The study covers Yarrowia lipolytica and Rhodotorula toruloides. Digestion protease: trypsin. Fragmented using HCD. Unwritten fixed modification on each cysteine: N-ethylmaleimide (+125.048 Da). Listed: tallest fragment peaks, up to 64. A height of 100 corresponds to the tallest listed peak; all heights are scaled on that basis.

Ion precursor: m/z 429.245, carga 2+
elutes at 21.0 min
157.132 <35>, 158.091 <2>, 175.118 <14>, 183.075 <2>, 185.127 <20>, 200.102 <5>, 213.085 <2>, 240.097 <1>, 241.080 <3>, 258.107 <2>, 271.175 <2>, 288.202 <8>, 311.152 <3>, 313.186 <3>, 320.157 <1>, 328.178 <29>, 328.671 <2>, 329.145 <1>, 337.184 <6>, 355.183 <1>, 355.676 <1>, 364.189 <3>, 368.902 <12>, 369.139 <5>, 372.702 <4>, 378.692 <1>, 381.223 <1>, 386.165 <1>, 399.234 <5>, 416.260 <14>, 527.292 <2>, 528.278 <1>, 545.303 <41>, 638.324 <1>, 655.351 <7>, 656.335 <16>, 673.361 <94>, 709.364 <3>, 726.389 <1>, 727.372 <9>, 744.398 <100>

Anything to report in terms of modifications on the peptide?
None.

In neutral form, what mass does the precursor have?
M = (m/z − 1.00728) × 2 = 856.475 Da.

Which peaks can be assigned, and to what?
175.118: y1; 288.202: y2; 416.260: y3; 545.303: y4; 673.361: y5; 337.184: y5++; 744.398: y6; 372.702: y6++; 185.127: b2; 313.186: b3; 158.091: y1-NH3; 271.175: y2-NH3; 399.234: y3-NH3; 527.292: y4-H2O; 528.278: y4-NH3; 655.351: y5-H2O; 656.335: y5-NH3; 328.178: y5-H2O++; 328.671: y5-NH3++; 726.389: y6-H2O; 727.372: y6-NH3; 364.189: y6-NH3++; 157.132: a2; 200.102: int(AQ); 240.097: int(QE-H2O); 258.107: int(QE); 329.145: int(AQE); 386.165: int(QEQ)

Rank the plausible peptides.
  IAQEQLR - 0.99

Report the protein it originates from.
RHTO0S10e07580g1_1 (RHTO0S_10e07580g, A0A061B630, Rhodotorula toruloides), residues 701 to 707; it is shared, with other genes numbering 3.

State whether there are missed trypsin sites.
No.

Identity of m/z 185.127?
For m/z 185.127, the assignment is b2: the first 2 residues (IA), charge 1+.